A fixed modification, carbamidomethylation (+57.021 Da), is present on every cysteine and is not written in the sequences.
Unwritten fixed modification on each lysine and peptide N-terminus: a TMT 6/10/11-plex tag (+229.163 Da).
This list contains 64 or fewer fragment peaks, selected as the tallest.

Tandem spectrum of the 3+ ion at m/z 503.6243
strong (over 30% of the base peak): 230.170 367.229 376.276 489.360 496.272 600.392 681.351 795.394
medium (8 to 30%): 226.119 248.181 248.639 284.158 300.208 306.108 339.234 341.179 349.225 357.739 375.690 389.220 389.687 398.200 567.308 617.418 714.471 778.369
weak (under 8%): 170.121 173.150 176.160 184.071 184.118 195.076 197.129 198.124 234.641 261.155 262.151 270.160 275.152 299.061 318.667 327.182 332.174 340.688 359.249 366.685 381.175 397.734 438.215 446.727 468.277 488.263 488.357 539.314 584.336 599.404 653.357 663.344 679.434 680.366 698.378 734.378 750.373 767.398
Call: HEANNPQLK
Assignment confidence: confident
Competing matches: none close
Modified residues: only the fixed ones
Molecular formula: C60[13C]8H111N17[15N]2O19
Mass error: -0.1 ppm
Backbone bonds with an ion: 8 of 8
Protein's organism: Homo sapiens
Neutral mass: 1507.851 Da
Order not shown by the fragments: none
Identified fragments:
- b1^2, 184.118
- internal-PQ-28, 198.124
- internal-PQ, 226.119
- tag ion, 230.170
- b2^2, 248.639
- b3-18^2, 275.152
- b3^2, 284.158
- b4-18^2, 332.174
- a1, 339.234
- b4^2, 341.179
- y4-17^2, 349.225
- y4^2, 357.739
- y1-17, 359.249
- b1, 367.229
- y1, 376.276
- b5-17^2, 389.687
- b5^2, 398.200
- b6-17^2, 438.215
- b6^2, 446.727
- a2, 468.277
- y2, 489.360
- b2, 496.272
- a3, 539.314
- b3, 567.308
- y3-18, 599.404
- y3-17, 600.392
- y3, 617.418
- a4, 653.357
- b4-18, 663.344
- b4, 681.351
- y4, 714.471
- a5, 767.398
- b5-17, 778.369
- b5, 795.394

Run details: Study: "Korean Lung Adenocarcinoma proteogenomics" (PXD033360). Sample: Homo sapiens. Sample conditions: material: lung tissue; clinical group: never-smoker lung adenocarcinoma without EGFR or ALK alteration; extract: tryptic peptides, high-pH reversed-phase fraction, global proteome; fraction: 9. Proteolytic enzyme: trypsin. Acquisition: HCD on Q Exactive.